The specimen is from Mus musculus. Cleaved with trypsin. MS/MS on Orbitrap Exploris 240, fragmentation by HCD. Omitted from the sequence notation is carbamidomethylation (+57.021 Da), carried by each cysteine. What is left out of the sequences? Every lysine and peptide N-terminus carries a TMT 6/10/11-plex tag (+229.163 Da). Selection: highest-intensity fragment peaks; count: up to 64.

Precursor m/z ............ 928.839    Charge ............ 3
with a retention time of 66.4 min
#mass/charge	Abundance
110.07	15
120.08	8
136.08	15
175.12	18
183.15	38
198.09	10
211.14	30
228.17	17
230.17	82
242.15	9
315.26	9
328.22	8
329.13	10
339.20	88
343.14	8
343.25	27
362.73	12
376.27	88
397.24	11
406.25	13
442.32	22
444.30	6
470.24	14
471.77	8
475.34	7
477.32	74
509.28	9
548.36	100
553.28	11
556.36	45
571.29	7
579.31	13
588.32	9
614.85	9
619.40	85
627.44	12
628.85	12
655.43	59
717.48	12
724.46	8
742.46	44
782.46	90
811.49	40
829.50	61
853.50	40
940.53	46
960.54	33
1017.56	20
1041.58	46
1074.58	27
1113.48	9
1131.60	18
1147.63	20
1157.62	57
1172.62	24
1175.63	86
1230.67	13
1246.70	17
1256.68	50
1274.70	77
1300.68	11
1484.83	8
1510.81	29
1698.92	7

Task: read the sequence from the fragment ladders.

Given a precursor m/z of 928.839 and a charge of 3+, the neutral mass equals 2783.495 Da.

y ions read from the C-terminal end; the starting point is water plus a proton (19.018):
y1 376.27: +357.25 = K(+229.16)
y2 477.32: +101.05 = T
y3 548.36: +71.04 = A
y4 619.40: +71.04 = A
y5 782.46: +163.06 = Y
y6 853.50: +71.04 = A
y7 940.53: +87.03 = S
y8 1041.58: +101.05 = T
y9 1172.62: +131.04 = M
y10 1300.68: +128.06 = Q
y12 1510.81: +210.13 = a gap that may be L/I + P (this step gives no order)
From the end of the y ladder to the whole peptide (MH+): 1273.69 = an unresolved gap

b ions, from the N-terminus, starting at a proton (1.007):
b1 343.25: +342.24 = L/I with the terminal +229.16
b2 442.32: +99.07 = V
b3 556.36: +114.04 = N
b4 655.43: +99.07 = V
b5 742.46: +87.03 = S
b6 829.50: +87.04 = S
b7 960.54: +131.04 = M
b8 1017.56: +57.02 = G
b9 1074.58: +57.02 = G
b10 1175.63: +101.05 = T
b11 1274.70: +99.07 = V
b13 1484.83: +210.13 = a gap that may be L/I + P (this step gives no order)

These steps get as far as LVNVSSMGGTV[gap 210.13]QMTSAYAATK, leaving the gaps open. L is written for L/I.

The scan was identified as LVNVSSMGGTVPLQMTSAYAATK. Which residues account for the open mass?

PL accounts for the 210.13 gap (calc. 210.137).
The peptide's calculated mass is 2783.497 Da.

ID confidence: confident, 99%
Ion assignments:
376.27  y1+
477.32  y2+
548.36  y3+
619.40  y4+
782.46  y5+
853.50  y6+
940.53  y7+
1041.58  y8+
1172.62  y9+
1300.68  y10+
1510.81  y12+
343.25  b1+
442.32  b2+
556.36  b3+
655.43  b4+
742.46  b5+
829.50  b6+
960.54  b7+
1017.56  b8+
1074.58  b9+
1175.63  b10+
1274.70  b11+
1484.83  b13+
724.46  b5-H2O+
811.49  b6-H2O+
1157.62  b10-H2O+
1256.68  b11-H2O+
315.26  a1+
627.44  a4+
1147.63  a10+
1246.70  a11+
183.15  PL-CO internal
211.14  PL internal
242.15  LQ internal
339.20  PLQ internal
470.24  PLQM internal
571.29  PLQMT internal
136.08  imm(Y)
230.17  cleaved tag